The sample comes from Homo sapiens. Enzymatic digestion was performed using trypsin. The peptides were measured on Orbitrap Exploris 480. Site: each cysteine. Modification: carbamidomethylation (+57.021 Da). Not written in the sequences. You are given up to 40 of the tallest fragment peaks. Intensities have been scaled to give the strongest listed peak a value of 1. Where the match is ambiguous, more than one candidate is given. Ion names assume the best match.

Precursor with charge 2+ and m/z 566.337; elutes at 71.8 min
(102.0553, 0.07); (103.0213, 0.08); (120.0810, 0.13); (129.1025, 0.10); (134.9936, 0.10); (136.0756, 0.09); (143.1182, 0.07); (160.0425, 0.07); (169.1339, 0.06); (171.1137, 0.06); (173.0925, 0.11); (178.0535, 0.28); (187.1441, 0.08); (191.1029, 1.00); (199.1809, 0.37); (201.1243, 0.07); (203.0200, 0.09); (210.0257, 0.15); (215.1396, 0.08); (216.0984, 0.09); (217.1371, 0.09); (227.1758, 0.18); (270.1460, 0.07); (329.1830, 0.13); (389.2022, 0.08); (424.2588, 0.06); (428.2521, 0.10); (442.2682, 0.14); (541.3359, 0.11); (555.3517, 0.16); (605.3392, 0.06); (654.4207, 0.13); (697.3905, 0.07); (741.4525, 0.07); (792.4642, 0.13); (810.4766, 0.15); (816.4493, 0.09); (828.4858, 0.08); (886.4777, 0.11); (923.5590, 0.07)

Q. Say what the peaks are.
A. 191.10 is y2 | 227.18 is b2 | 442.27 is b4 | 555.35 is b5 | 654.42 is b6 | 741.45 is b7 | 828.49 is b8 | 173.09 is y2-H2O | 424.26 is b4-H2O | 810.48 is b8-H2O | 923.56 is b9-H2O | 199.18 is a2 | 187.14 is int(IT-CO) | 201.12 is int(IS) | 215.14 is int(IT) | 216.10 is int(SQ) | 329.18 is int(ISQ) | 389.20 is int(SSIT) | 428.25 is int(SQIV)

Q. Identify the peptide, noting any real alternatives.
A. LISQIVSSITA, 0.99